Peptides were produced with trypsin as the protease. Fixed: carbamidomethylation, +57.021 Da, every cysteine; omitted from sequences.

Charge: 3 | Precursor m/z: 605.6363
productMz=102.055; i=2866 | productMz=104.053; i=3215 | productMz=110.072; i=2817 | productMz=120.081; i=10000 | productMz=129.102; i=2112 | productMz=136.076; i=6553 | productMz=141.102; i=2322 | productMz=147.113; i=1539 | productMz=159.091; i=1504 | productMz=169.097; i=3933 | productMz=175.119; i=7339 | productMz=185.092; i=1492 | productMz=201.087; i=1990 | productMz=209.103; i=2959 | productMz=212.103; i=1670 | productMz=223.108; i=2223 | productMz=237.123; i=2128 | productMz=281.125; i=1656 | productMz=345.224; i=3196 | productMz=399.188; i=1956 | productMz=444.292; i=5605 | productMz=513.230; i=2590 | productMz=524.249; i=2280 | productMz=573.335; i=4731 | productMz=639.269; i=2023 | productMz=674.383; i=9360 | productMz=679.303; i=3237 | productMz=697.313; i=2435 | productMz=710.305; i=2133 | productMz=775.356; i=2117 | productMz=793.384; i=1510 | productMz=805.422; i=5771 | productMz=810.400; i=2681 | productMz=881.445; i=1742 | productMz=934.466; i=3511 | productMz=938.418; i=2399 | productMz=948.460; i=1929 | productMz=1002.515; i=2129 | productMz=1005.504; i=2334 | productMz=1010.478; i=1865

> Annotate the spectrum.
- 674.383: y(6)
- 175.119: y(1)
- 805.422: y(7)
- 444.292: y(4)
- 573.335: y(5)
- 934.466: y(8)
- 679.303: b(7)-H2O
- 104.053: M immonium
- 345.224: y(3)
- 102.055: E immonium
- 810.400: b(8)
- 513.230: b(5)
- 697.313: b(7)
- 1005.504: y(9)
- 201.087: int(AE)
- 399.188: int(PSVD)
- 1010.478: b(10)
- 881.445: b(9)
- 212.103: b(2)
- 281.125: b(3)-H2O
- 185.092: int(PS)

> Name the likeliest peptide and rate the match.
NPSVDPSLAEMTEVAVR (98%)

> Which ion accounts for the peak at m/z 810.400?
Peak at m/z 810.400, assigned b(8): the first 8 residues (NPSVDPSL), charge 1+.